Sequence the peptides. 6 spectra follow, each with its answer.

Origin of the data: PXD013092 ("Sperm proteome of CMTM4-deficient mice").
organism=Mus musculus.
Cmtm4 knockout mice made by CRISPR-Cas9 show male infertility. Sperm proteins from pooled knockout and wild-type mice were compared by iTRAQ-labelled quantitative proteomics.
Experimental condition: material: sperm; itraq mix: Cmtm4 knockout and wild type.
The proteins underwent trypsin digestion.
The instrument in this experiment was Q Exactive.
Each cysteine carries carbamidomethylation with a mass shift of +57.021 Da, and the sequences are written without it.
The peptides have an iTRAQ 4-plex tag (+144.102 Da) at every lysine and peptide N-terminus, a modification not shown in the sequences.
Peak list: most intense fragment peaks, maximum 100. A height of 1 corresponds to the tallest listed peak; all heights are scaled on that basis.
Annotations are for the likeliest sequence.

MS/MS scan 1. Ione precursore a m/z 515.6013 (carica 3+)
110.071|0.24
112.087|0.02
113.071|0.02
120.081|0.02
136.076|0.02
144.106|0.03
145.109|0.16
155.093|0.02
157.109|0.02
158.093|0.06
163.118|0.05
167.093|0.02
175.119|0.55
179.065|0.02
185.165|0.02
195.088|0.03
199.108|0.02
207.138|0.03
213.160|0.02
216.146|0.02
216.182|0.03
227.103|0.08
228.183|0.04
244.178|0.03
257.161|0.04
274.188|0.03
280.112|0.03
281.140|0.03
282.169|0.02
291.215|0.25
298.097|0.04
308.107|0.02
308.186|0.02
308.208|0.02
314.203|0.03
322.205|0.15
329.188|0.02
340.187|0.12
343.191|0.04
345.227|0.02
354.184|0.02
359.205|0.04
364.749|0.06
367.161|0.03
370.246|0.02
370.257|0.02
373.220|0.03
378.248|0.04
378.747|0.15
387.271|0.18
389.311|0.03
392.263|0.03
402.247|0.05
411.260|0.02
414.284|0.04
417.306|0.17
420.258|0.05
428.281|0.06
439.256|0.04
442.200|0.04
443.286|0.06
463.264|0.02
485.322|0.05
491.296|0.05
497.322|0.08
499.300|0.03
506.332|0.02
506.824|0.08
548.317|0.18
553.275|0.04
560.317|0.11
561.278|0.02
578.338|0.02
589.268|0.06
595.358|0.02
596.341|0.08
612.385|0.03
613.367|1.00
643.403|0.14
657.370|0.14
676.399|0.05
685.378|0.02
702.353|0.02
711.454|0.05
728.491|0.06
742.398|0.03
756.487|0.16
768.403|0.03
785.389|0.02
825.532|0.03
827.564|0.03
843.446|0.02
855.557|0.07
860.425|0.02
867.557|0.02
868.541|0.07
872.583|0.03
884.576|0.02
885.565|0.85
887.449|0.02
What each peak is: 291.215 is y1 +K | 420.258 is y2 +E | 491.296 is y3 +A | 548.317 is y4 +G | 685.378 is y5 +H | 343.191 is y5++ | 742.398 is y6 +G | 843.446 is y7 +T | 282.169 is b1 +H | 442.200 is b2 +C | 589.268 is b3 +F | 702.353 is b4 +L | 860.425 is b6 +TG | 274.188 is y1-NH3 | 402.247 is y2-H2O | 785.389 is b5-H2O | 561.278 is a3 | 110.071 is immonium H | 120.081 is immonium F | 145.109 is whole tag
Possible sequences:
1. HCFLTGHGAEK: firm, 99%

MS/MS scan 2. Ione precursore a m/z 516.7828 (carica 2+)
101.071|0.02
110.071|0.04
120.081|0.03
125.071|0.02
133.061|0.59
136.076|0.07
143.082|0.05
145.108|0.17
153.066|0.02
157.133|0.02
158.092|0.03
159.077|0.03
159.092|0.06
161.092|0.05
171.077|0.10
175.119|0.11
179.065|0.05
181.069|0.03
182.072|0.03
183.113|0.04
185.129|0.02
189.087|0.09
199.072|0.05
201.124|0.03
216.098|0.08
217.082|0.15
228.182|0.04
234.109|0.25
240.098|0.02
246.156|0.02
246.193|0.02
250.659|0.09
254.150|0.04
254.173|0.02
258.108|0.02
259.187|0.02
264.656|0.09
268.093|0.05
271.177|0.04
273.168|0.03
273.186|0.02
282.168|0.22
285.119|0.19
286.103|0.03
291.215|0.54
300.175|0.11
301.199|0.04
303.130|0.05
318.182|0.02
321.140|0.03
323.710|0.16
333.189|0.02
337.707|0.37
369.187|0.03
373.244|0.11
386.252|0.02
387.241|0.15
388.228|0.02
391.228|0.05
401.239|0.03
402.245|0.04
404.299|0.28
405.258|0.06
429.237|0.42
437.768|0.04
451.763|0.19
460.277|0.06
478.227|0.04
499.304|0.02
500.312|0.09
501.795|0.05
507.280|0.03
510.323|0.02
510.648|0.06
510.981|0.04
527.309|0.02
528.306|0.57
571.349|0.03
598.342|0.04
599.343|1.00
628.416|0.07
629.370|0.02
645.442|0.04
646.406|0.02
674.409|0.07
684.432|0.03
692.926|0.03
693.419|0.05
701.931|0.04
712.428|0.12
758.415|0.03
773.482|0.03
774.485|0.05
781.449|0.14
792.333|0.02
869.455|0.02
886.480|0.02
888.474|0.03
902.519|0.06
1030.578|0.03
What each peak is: 133.061 is y1 +N | 234.109 is y2 +T | 321.140 is y3 +S | 282.168 is b1 +H | 429.237 is b2 +F | 528.306 is b3 +V | 599.343 is b4 +A | 300.175 is b4++ | 712.428 is b5 +L | 216.098 is y2-H2O | 217.082 is y2-NH3 | 303.130 is y3-H2O | 781.449 is b6-H2O | 391.228 is b6-H2O++ | 254.173 is a1 | 401.239 is a2 | 500.312 is a3 | 571.349 is a4 | 684.432 is a5 | 157.133 is internal-AL-CO | 161.092 is internal-ST-CO | 171.077 is internal-ST-H2O | 183.113 is internal-LS-H2O | 185.129 is internal-AL | 189.087 is internal-ST | 201.124 is internal-LS | 318.182 is internal-FVA | 110.071 is immonium H | 120.081 is immonium F | 145.108 is whole tag
Possible sequences:
1. HFVALSTN: firm, 99%

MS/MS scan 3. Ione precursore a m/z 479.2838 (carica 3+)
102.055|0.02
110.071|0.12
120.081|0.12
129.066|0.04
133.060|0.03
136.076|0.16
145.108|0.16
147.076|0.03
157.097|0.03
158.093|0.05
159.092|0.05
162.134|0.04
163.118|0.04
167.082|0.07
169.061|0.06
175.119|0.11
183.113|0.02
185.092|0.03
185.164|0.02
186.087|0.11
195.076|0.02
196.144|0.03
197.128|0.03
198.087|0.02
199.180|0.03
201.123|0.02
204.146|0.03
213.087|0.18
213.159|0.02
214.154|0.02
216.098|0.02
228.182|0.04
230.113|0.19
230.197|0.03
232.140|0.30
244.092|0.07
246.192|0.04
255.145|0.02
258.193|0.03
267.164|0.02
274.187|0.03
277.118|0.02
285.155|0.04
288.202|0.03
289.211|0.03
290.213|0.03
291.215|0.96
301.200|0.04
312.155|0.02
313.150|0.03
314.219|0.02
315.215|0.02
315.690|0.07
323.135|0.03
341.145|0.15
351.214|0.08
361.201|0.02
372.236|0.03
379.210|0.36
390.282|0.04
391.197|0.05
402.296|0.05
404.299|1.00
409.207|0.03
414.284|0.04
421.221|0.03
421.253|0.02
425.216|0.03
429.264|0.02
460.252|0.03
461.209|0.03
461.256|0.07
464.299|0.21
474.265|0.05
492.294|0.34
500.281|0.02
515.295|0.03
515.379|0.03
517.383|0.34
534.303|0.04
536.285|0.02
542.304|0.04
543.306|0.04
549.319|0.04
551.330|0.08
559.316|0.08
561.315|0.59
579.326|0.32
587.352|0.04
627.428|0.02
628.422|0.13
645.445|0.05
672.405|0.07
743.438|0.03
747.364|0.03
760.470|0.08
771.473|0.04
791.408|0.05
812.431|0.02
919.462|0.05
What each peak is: 291.215 is y1 +K | 404.299 is y2 +L | 517.383 is y3 +I | 645.445 is y4 +Q | 760.470 is y5 +N[+0.9840] | 429.264 is y6++ +P | 232.140 is b1 +S | 379.210 is b2 +F | 492.294 is b3 +L | 579.326 is b4 +S | 791.408 is b6 +PN[+0.9840] | 919.462 is b7 +Q | 274.187 is y1-NH3 | 627.428 is y4-H2O | 743.438 is y5-NH3 | 361.201 is b2-H2O | 561.315 is b4-H2O | 204.146 is a1 | 351.214 is a2 | 464.299 is a3 | 551.330 is a4 | 157.097 is internal-SP-CO | 167.082 is internal-SP-H2O | 183.113 is internal-LS-H2O | 185.092 is internal-SP | 201.123 is internal-LS | 213.087 is internal-PN[+0.9840] | 216.098 is internal-N[+0.9840]Q-CO | 244.092 is internal-N[+0.9840]Q | 341.145 is internal-PN[+0.9840]Q | 120.081 is immonium F | 145.108 is whole tag
Possible sequences:
1. SFLSPN[+0.9840]QILK: firm, 99%

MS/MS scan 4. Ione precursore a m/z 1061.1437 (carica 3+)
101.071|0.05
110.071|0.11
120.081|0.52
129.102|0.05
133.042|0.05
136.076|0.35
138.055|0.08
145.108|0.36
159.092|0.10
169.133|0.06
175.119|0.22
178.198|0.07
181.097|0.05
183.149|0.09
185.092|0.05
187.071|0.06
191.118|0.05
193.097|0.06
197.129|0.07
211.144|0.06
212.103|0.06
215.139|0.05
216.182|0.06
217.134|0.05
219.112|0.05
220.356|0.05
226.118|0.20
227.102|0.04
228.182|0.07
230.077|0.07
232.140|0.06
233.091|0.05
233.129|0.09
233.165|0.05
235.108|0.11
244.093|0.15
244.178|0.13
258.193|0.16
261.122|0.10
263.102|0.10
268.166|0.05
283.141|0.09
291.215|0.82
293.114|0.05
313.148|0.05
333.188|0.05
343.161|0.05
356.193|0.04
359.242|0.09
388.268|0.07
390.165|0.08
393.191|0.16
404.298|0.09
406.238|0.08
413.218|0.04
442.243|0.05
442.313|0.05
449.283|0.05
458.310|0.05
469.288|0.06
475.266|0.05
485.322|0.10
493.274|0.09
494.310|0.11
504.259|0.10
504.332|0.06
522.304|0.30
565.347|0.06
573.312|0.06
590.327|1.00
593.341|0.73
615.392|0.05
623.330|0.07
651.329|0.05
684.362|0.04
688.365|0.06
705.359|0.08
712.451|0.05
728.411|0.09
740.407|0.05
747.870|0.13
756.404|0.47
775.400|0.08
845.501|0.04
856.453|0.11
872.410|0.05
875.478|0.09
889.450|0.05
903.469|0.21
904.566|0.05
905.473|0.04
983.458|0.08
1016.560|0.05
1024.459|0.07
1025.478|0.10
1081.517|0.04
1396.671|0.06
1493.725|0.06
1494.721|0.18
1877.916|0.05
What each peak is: 291.215 is y1 +K | 406.238 is y2 +D | 493.274 is y3 +S | 590.327 is y4 +P | 705.359 is y5 +D | 258.193 is b1 +L | 359.242 is b2 +T | 522.304 is b3 +Y | 593.341 is b4 +A | 756.404 is b5 +Y | 903.469 is b6 +F | 1016.560 is b7 +I | 475.266 is y3-H2O | 494.310 is a3 | 565.347 is a4 | 728.411 is a5 | 875.478 is a6 | 185.092 is internal-PS | 187.071 is internal-DA | 191.118 is internal-AF-CO | 219.112 is internal-AF | 230.077 is internal-GGD | 235.108 is internal-YA | 244.093 is internal-GDA | 263.102 is internal-FD | 343.161 is internal-IGGD | 120.081 is immonium F | 136.076 is immonium Y | 145.108 is whole tag
Possible sequences:
1. LTYAYFIGGDAGDAFDGYDFGDDPSDK as its M+1 isotope: firm, 99%

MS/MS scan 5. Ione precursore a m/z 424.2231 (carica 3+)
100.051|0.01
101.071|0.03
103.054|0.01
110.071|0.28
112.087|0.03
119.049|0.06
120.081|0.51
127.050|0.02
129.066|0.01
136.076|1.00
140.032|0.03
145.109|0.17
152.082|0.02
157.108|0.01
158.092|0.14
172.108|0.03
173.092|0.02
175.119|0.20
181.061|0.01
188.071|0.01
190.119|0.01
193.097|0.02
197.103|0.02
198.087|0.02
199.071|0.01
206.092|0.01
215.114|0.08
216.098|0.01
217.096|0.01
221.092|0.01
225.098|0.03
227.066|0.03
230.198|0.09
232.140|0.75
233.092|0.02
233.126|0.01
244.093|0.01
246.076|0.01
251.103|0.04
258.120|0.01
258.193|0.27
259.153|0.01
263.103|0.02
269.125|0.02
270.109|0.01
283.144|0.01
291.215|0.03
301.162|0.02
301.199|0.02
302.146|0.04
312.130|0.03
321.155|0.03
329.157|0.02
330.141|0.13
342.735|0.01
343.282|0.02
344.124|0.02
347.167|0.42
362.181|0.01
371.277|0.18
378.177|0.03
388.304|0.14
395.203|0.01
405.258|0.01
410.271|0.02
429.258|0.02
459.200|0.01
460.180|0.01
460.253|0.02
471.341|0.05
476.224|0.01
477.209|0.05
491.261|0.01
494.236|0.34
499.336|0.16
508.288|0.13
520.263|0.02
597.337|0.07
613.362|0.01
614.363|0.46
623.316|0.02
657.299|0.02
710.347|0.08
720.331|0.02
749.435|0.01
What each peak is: 175.119 is y1 +R | 232.140 is y2 +G | 347.167 is y3 +N[+0.9840] | 494.236 is y4 +F | 657.299 is y5 +Y | 329.157 is y5++ | 258.193 is b1 +L | 371.277 is b2 +L | 499.336 is b3 +Q | 614.363 is b4 +D | 157.108 is y1-H2O | 158.092 is y1-NH3 | 215.114 is y2-NH3 | 330.141 is y3-NH3 | 476.224 is y4-H2O | 477.209 is y4-NH3 | 597.337 is b4-NH3 | 230.198 is a1 | 343.282 is a2 | 471.341 is a3 | 216.098 is internal-QD-CO | 244.093 is internal-QD | 263.103 is internal-FN[+0.9840] | 101.071 is immonium Q | 112.087 is immonium R-NH3 | 120.081 is immonium F | 136.076 is immonium Y | 145.109 is whole tag
Possible sequences:
1. LLQDYFN[+0.9840]GR: firm, 99%

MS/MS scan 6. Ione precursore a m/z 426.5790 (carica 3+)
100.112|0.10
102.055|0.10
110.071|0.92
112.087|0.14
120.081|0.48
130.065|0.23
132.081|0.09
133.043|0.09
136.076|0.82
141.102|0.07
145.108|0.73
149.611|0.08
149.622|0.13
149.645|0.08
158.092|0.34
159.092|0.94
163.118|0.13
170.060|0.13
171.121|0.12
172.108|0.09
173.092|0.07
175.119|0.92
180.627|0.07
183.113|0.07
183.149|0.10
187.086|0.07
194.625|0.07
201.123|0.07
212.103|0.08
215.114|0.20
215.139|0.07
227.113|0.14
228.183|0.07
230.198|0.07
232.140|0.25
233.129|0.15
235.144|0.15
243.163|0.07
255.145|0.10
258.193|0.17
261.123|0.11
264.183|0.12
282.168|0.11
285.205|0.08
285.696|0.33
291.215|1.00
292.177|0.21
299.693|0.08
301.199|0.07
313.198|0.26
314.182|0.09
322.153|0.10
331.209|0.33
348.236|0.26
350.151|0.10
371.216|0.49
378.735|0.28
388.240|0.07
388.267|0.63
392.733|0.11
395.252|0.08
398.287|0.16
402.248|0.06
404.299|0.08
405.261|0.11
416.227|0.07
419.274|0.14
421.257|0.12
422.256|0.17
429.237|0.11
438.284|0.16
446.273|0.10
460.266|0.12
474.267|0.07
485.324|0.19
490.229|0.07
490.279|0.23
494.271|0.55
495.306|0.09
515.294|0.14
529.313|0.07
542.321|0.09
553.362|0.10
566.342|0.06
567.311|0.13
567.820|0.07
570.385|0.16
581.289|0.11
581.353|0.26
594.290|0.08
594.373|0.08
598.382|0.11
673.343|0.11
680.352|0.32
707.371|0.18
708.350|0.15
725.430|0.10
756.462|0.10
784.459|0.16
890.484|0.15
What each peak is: 175.119 is y1 +R | 331.209 is y3 +VG | 494.271 is y4 +Y | 680.352 is y5 +W | 890.484 is y7 +PI | 232.140 is b1 +S | 388.240 is b2 +R | 194.625 is b2++ | 598.382 is b4 +PI | 299.693 is b4++ | 784.459 is b5 +W | 392.733 is b5++ | 474.267 is b6++ +Y | 158.092 is y1-NH3 | 215.114 is y2-NH3 | 313.198 is y3-H2O | 314.182 is y3-NH3 | 371.216 is b2-NH3 | 581.353 is b4-NH3 | 570.385 is a4 | 756.462 is a5 | 112.087 is immonium R-NH3 | 136.076 is immonium Y | 159.092 is immonium W | 145.108 is whole tag
Possible sequences:
1. SRPIWYVGR: firm, 99%